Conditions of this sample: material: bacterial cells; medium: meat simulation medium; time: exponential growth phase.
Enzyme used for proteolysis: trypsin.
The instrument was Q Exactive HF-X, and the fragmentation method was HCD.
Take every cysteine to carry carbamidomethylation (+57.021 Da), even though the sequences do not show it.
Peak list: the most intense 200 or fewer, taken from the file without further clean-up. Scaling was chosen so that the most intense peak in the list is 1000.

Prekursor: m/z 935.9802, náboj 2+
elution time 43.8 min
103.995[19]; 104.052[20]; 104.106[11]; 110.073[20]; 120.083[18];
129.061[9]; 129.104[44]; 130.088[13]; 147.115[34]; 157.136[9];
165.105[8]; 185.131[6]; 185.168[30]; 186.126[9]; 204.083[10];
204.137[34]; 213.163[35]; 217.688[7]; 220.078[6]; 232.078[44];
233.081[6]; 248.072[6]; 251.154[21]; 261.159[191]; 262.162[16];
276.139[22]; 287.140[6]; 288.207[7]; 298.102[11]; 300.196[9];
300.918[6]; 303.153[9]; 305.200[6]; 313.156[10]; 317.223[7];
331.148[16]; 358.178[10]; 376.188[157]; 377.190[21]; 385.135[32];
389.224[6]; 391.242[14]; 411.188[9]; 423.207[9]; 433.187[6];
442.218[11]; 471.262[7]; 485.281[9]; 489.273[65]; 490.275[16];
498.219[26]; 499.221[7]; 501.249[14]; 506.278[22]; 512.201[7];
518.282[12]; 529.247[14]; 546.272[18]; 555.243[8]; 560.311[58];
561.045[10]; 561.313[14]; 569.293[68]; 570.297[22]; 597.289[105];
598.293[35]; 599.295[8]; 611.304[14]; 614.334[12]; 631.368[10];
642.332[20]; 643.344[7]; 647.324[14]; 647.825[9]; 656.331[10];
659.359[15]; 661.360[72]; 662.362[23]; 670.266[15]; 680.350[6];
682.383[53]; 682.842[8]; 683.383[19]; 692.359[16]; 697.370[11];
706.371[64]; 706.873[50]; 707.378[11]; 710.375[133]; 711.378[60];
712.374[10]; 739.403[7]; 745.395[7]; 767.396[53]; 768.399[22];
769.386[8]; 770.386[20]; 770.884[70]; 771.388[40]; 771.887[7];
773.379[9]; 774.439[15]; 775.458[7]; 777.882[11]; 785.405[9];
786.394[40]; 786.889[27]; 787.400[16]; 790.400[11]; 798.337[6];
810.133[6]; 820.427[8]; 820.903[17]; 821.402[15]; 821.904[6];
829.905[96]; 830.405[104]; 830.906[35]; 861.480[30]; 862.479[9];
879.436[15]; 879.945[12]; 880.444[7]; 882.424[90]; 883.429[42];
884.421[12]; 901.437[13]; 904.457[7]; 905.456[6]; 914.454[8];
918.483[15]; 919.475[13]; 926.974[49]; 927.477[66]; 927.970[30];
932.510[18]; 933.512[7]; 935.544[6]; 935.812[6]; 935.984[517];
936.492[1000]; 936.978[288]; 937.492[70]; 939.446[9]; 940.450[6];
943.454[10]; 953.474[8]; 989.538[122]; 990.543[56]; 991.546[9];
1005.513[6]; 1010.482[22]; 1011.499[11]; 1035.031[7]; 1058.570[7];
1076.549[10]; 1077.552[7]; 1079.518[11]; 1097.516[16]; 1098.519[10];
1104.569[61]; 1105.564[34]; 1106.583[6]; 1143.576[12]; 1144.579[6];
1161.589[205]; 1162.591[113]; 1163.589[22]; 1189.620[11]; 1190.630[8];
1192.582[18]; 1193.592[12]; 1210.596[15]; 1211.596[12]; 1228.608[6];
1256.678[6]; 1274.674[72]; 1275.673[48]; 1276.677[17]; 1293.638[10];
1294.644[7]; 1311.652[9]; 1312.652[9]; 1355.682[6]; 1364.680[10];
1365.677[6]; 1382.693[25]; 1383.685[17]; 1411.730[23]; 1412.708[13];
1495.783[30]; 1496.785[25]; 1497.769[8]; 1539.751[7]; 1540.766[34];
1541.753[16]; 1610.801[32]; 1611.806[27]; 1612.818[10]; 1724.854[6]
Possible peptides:
- LVSCHLGN(deam)GASITAIDGGK [0.99]
Modifications: deamidation on N8 | Chemical formula: C78H131N23O28S | Mass error: +10.9 ppm | Bonds covered: 18 of 18 | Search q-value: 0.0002 | Measured neutral mass: 1869.946 Da
Fragment matches: 936.492 is prec^2+ M+1, 935.984 is prec^2+, 1161.589 is y13, 261.159 is y3, 376.188 is y4, 710.375 is b6, 989.538 is y11, 1162.591 is y13 M+1, 597.289 is b5, 830.405 is y17^2+ M+1, 829.905 is y17^2+, 882.424 is b8, 661.360 is y7, 1274.674 is y14, 569.293 is a5, 927.477 is prec-NH3^2+, 489.273 is y5, 706.371 is y15^2+, 1104.569 is y12, 711.378 is b6 M+1, 560.311 is y6, 990.543 is y11 M+1, 682.383 is a6, 767.396 is b7, 706.873 is y15^2+ M+1, 926.974 is prec-H2O^2+, 1275.673 is y14 M+1, 129.104 is y1-H2O, 883.429 is b8 M+1, 786.394 is y16^2+, 598.293 is b5 M+1, 213.163 is b2, 830.906 is y17^2+ M+2, 147.115 is y1, 1105.564 is y12 M+1, 204.137 is y2, 1610.801 is b16, 385.135 is SCH internal, 861.480 is y9, 1495.783 is b15, 185.168 is a2, 786.889 is y16^2+ M+1, 1611.806 is b16 M+1, 498.219 is SCHL internal, 1496.785 is b15 M+1, 1382.693 is b14, 1411.730 is y15, 662.362 is y7 M+1, 1010.482 is b10, 1163.589 is y13 M+2, 768.399 is b7 M+1, 570.297 is a5 M+1, 251.154 is HL internal, 377.190 is y4 M+1, 110.073 is imm(H), 683.383 is a6 M+1, 1192.582 is b12-H2O, 932.510 is y10, 1383.685 is b14 M+1, 820.903 is y17-H2O^2+, 1276.677 is y14 M+2, 262.162 is y3 M+1, 1097.516 is b11, 490.275 is y5 M+1, 692.359 is b6-H2O, 1210.596 is b12, 774.439 is y8, 879.436 is y18^2+, 821.402 is y17-H2O^2+ M+1, 647.324 is b13-H2O^2+, 561.313 is y6 M+1, 130.088 is y1-NH3, 1211.596 is b12 M+1, 1143.576 is y13-H2O, 1193.592 is b12-H2O M+1, 879.945 is y18^2+ M+1, 442.218 is b4-H2O, 777.882 is y16-NH3^2+, 298.102 is CH internal, 697.370 is y15-H2O^2+, 707.378 is y15^2+ M+2, 1293.638 is b13-H2O, 1098.519 is b11 M+1, 1612.818 is b16 M+2, 656.331 is b13^2+, 358.178 is y4-H2O, 1364.680 is b14-H2O, 991.546 is y11 M+2, 939.446 is b9, 157.136 is AI-CO internal, 862.479 is y9 M+1, 300.196 is b3, 186.126 is y2-H2O, 1311.652 is b13, 647.825 is b13-H2O^2+ M+1, 411.188 is CHL internal, 423.207 is HLGN(deam) internal, 1312.652 is b13 M+1, 599.295 is b5 M+2, 682.842 is b14-H2O^2+, 880.444 is y18^2+ M+2, 933.512 is y10 M+1, 739.403 is a7, 471.262 is y5-H2O, 499.221 is SCHL internal M+1, 643.344 is y7-H2O, 1294.644 is b13-H2O M+1, 1365.677 is b14-H2O M+1, 1724.854 is b18, 821.904 is y17-H2O^2+ M+2, 185.131 is AI internal, 940.450 is b9 M+1, 248.072 is SC internal, 1144.579 is y13-H2O M+1, 220.078 is SC-CO internal